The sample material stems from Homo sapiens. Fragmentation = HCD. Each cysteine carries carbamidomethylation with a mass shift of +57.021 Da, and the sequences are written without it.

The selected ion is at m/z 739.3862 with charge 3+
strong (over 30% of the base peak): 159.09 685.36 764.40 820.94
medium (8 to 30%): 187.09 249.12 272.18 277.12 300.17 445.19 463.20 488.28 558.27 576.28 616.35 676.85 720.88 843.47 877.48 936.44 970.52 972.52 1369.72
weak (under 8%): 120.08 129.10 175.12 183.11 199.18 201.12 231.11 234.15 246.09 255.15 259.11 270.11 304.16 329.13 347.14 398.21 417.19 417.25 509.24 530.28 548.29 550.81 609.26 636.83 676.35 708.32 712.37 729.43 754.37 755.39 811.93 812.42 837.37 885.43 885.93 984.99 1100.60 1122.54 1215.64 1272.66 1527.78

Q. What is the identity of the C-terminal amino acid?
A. That is arginine (R).

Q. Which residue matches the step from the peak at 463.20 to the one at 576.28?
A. The distance between the peaks is 113.08, which fits the residue mass of leucine or isoleucine (L/I), 113.08.

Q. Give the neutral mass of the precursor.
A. Computed: 2215.137 Da. Method: (m/z − 1.00728) × 3.

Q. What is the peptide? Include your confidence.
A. EFWLISAPGDKENLQALER
Certainty: confident, 99%

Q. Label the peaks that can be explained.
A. 685.36 y12^2, 764.40 y14^2, 159.09 immonium W, 820.94 y15^2, 445.19 b3-H2O, 720.88 y13^2, 463.20 b3, 877.48 y16^2, 249.12 a2, 1369.72 y12, 277.12 b2, 972.52 y8, 843.47 y7, 576.28 b4, 676.85 y12-NH3^2, 970.52 y17^2, 558.27 b4-H2O, 272.18 int WL-CO, 616.35 y5, 300.17 int WL, 488.28 y4, 175.12 y1, 1100.60 y9, 270.11 int PGD, 398.21 int PGDK, 1272.66 y11, 729.43 y6, 120.08 immonium F, 259.11 b2-H2O, 550.81 y9^2, 636.83 y11^2, 417.25 y3, 676.35 y12-H2O^2, 755.39 y14-H2O^2, 812.42 y15-NH3^2, 201.12 int IS, 811.93 y15-H2O^2, 183.11 int IS-H2O, 1527.78 y14, 548.29 a4, 304.16 y2, 1215.64 y10